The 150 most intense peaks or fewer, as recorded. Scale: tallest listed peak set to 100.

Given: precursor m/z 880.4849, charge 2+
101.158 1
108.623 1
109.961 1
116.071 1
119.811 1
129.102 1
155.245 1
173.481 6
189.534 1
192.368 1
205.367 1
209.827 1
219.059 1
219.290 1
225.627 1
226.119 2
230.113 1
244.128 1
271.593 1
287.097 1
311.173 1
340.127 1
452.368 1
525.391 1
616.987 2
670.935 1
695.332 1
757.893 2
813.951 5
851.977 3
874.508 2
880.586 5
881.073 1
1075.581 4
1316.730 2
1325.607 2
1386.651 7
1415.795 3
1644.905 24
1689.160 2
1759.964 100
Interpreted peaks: parent at 1759.964, b15 at 1644.905, b15-H2O^2+ at 813.951, b10 at 1075.581, b13 at 1415.795, b8 at 874.508, y2-H2O at 226.119, b12 at 1316.730, y2 at 244.128, y1 at 116.071
Best match: KLLDFGSLSNLQVTQP [fairly high, 90%]
PTMs: none | Theoretical neutral mass: 1758.9516 Da | Error: +2.1 ppm | Matched intensity: 74% | Bonds covered: 6 of 15 | Protein match: Small ribosomal subunit protein eS17 (RPS17, P08708) | Location: 107-122 | Taxon: Homo sapiens | Precursor neutral mass: 1758.955 Da | Order not shown by the fragments: K1-L8, S9-N10, L11-Q12

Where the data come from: The analysed material came from Homo sapiens. Which protease was used? None; the peptides were measured undigested. Run on Orbitrap Fusion.